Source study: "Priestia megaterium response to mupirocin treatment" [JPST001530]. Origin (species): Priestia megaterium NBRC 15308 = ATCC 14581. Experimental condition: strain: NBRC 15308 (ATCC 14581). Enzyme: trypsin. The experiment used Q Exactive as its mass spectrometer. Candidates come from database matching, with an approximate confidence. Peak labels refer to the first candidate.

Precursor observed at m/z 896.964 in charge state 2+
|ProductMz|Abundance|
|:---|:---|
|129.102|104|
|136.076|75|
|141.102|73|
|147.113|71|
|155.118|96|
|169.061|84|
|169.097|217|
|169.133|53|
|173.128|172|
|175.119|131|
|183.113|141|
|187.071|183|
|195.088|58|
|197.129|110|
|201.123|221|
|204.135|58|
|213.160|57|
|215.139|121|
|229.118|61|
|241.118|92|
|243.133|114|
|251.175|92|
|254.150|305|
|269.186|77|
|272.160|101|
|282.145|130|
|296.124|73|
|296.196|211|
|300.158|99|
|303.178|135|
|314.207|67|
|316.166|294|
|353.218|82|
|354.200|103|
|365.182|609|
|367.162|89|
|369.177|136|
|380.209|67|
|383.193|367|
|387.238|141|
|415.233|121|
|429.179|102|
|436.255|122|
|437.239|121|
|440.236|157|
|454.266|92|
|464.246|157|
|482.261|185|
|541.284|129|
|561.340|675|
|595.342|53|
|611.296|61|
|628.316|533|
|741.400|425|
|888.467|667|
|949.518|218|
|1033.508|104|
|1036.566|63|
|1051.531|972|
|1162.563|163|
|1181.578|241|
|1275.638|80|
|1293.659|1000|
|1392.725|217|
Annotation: {"1293.659": "y11", "1051.531": "y9", "888.467": "y8", "628.316": "y6", "741.400": "y7", "383.193": "b4-H2O", "201.123": "internal TV", "1392.725": "y12", "296.196": "internal LTV-H2O", "482.261": "b5-H2O", "187.071": "b2", "173.128": "internal TV-CO", "1162.563": "y10-H2O", "440.236": "y4", "183.113": "internal TV-H2O", "303.178": "y3", "175.119": "y1", "282.145": "b3-H2O", "541.284": "y5", "215.139": "internal LT", "243.133": "internal LE", "197.129": "internal LT-H2O", "272.160": "a3", "300.158": "b3", "169.061": "b2-H2O", "1275.638": "y11-H2O", "136.076": "immonium Y", "314.207": "internal LTV", "195.088": "internal HG", "213.160": "internal VL", "595.342": "b6-H2O"}
Plausible peptides:
#1 EGLTVLEYFISTHGAR: 99%
Mods: none; Calculated mass: 1791.9155 Da; Explained intensity: 59%; Bond coverage: 12 of 15; Taxon: Priestia megaterium; Residues whose order the peaks leave open: E1-G2, L6-E7, G14-A15